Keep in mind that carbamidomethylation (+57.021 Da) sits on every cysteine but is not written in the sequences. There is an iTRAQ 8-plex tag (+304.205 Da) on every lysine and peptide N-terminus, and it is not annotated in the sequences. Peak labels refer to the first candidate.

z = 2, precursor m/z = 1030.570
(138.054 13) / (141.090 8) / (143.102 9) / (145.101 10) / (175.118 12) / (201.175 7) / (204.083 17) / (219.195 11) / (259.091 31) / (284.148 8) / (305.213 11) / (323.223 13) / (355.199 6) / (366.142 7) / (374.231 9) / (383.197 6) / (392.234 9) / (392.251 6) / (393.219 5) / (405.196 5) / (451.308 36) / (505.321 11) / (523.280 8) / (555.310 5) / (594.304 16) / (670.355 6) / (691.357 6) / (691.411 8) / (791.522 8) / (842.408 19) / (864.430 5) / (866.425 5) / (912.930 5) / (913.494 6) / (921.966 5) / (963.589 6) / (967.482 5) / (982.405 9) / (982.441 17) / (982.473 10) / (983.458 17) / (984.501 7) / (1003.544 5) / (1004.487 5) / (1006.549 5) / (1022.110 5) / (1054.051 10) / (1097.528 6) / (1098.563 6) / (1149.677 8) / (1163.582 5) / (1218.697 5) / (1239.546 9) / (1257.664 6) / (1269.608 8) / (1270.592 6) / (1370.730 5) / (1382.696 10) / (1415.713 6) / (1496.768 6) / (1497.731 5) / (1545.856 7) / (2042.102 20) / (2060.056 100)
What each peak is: y4 791.522, y6 +GD 963.589, b1 +S 392.251, b2 +M 523.280, b3 +F 670.355, b5 +GD 842.408, b10 1269.608, b11 +L 1382.696, cleaved tag 305.213
Suggested sequence: SMFGDAALGDLNIK - good
Modifications: only the fixed ones | Chemical formula: C77[13C]14H150N22[15N]2O27S | Calculated monoisotopic mass: 2059.1233 Da | Matched intensity: 12%

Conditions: The origin of the sample is Arachis hypogaea. Sample conditions: run type: fraction series; material: shell; extract: high-pH reversed-phase peptide fraction; itraq channels: mixed treatment conditions. Digestion: trypsin. Instrument: TripleTOF 5600.